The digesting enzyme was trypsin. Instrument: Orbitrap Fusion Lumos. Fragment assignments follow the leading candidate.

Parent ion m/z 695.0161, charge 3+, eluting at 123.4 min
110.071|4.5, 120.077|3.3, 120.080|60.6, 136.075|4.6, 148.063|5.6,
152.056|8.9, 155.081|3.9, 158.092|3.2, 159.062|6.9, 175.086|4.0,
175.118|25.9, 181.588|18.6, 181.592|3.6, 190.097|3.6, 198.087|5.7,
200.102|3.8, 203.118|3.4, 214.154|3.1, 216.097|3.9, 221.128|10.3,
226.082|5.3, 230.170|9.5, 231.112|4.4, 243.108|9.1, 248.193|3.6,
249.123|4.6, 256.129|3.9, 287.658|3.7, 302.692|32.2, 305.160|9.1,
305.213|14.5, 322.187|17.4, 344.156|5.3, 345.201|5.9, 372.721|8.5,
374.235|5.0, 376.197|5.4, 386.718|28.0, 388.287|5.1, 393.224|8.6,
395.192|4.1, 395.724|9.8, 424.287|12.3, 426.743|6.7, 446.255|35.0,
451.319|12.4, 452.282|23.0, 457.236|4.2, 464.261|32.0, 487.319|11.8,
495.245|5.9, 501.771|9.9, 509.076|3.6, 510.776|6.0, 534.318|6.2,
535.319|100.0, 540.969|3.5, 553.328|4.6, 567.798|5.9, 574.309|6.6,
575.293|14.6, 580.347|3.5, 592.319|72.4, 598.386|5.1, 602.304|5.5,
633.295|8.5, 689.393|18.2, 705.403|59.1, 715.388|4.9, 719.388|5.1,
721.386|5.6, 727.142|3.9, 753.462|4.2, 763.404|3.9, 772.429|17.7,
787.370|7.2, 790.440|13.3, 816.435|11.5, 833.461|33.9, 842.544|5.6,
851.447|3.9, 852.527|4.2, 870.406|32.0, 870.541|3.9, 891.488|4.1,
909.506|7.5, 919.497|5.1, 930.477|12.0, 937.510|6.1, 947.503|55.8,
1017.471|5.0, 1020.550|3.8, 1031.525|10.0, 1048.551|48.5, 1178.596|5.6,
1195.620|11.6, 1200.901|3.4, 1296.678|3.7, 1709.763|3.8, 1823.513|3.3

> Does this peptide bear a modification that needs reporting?
Yes. Mods: a TMTpro tag on the N-terminus and phosphorylation on T2.

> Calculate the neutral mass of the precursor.
Using (m/z − 1.00728) × 3, the mass is 2082.026 Da.

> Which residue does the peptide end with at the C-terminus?
Residue: arginine (R).

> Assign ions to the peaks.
{"y1 +R": 175.118, "y2 +F": 322.187, "y3 +A": 393.224, "y4 +A": 464.261, "y5 +Q": 592.319, "y6 +I": 705.403, "y7 +Q": 833.461, "y8 +N": 947.503, "y9 +T": 1048.551, "y10 +F": 1195.620, "y11 +T": 1296.678, "b1 +[+304.2071]-F": 452.282, "b2 +T[+79.9663]": 633.295, "b4 +PG": 787.370, "y1-NH3": 158.092, "y2-NH3": 305.160, "y3-NH3": 376.197, "y5-NH3": 575.293, "y7-NH3": 816.435, "y8-NH3": 930.477, "y9-NH3": 1031.525, "y10-NH3": 1178.596, "b2-H3PO4": 535.319, "b4-H3PO4": 689.393, "b5-H3PO4": 790.440, "b5-H2O": 870.406, "b6-H3PO4": 937.510, "b6-H2O": 1017.471, "a1": 424.287, "int(PG)": 155.081, "int(TN-H2O)": 198.087, "int(QA)": 200.102, "int(TN)": 216.097, "int(TF-CO)": 221.128, "int(TF-H2O)": 231.112, "int(NQ)": 243.108, "int(TF)": 249.123, "int(PGT)": 256.129, "int(TNQ)": 344.156, "int(TNQI)": 457.236, "immonium F": 120.080, "intact tag": 305.213}

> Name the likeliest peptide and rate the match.
[+304.2071]-FT[+79.9663]PGTFTNQIQAAFR
Probability correct: 99%

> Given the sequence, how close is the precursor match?
Against the calculated m/z of 695.0160, the error is +0.2 ppm.

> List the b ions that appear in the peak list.
b1, b2 and b4.